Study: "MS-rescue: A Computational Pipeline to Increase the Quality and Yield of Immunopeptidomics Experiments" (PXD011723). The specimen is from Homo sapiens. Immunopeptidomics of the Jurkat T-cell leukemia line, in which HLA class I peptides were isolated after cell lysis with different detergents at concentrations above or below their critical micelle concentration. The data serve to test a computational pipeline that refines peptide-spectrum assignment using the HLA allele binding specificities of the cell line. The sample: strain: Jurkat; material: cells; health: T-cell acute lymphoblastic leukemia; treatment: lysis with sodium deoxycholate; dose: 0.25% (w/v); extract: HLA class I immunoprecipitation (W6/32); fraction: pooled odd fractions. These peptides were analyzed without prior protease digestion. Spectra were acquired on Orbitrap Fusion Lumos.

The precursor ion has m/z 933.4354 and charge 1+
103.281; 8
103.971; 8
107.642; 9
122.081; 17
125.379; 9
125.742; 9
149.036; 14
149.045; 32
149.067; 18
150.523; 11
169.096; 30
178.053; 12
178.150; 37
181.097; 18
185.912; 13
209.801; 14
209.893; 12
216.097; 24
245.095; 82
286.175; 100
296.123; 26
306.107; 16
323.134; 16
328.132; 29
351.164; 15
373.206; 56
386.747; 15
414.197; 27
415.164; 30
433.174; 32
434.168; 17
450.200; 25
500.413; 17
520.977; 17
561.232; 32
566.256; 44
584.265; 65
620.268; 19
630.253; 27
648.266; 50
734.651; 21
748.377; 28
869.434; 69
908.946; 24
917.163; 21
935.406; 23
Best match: M[Oxidation]PTSQSPAV
Confidence in the match: 99%
Modifications: oxidation on M1
Formula: C38H64N10O15S
Explained intensity: 49%
Organism: Homo sapiens
Order not shown by the fragments: M1-P2, T3-S4, P7-V9
Fragment annotation: 286.175 = y3, 373.206 = y4, 245.095 = b2, 433.174 = b4, 561.232 = b5, 648.266 = b6, 181.097 = b2-CH4SO, 415.164 = b4-H2O, 584.265 = b6-CH4SO, 630.253 = b6-H2O, 620.268 = a6, 869.434 = parent-CH4SO, 414.197 = PTSQ internal